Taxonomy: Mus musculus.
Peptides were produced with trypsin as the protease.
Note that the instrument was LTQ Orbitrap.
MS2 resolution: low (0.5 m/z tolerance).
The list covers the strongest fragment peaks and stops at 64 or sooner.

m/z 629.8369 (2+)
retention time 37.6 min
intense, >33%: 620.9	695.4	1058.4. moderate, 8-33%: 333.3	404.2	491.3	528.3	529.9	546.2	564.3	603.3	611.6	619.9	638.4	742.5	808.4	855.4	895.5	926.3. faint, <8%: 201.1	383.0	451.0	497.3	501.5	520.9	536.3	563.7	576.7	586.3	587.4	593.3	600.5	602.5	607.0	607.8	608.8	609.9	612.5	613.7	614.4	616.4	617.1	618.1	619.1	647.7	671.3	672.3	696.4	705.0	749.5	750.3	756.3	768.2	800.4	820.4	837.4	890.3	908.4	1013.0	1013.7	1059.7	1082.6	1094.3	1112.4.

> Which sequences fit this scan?
SIYSLGFSASVK, 0.99

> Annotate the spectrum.
201.1 (b2); 333.3 (y3); 404.2 (y4); 491.3 (y5); 529.9 (y10++); 536.3 (a5); 546.2 (b5-H2O); 564.3 (b5); 586.3 (y11++); 593.3 (a6); 603.3 (b6-H2O); 620.9 (prec-H2O++); 638.4 (y6); 695.4 (y7); 696.4 (y7 13C); 750.3 (b7-H2O); 808.4 (y8); 837.4 (b8-H2O); 855.4 (b8); 895.5 (y9); 908.4 (b9-H2O); 1058.4 (y10)

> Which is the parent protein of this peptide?
Macrophage metalloelastase (Mmp12, P34960), residues 371 to 382.

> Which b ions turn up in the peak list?
b2, b5 and b8.

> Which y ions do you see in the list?
y3, y4, y5, y6, y7, y8, y9, y10 and y11.

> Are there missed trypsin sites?
Zero.